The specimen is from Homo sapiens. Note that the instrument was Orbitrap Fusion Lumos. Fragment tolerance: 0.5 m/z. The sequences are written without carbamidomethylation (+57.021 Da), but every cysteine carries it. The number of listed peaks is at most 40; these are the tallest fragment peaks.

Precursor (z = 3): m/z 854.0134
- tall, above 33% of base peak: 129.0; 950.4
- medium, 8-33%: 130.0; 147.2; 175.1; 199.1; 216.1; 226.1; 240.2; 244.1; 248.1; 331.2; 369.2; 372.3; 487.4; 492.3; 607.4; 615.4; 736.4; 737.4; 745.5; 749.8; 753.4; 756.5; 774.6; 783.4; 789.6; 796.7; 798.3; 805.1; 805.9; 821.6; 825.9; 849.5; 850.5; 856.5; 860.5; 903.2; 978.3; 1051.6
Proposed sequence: KSDGVKES[+79.9663]SES[+79.9663]TNTTIEDEDTK (prob. 20%); or KSDGVKES[+79.9663]S[+79.9663]ESTNTTIEDEDTK (prob. 20%); or KSDGVKESS[+79.9663]ES[+79.9663]TNTTIEDEDTK (prob. 20%); or KSDGVKES[+79.9663]SEST[+79.9663]NTTIEDEDTK (prob. 10%)
The peaks do not settle the modification site.
Measured neutral mass: 2559.018 Da
Peak labels (first sequence):
y1-H2O: 129.0
y1: 147.2
b2-NH3: 199.1
b2: 216.1
b5²⁺: 244.1
y2: 248.1
b3: 331.2
b5: 487.4
y4: 492.3
y5: 607.4
b6: 615.4
y6: 736.4
y6 iso1: 737.4
b14²⁺: 805.9
p-H3PO4³⁺: 821.6
y7: 849.5
b15²⁺: 856.5
y8: 950.4
y9: 1051.6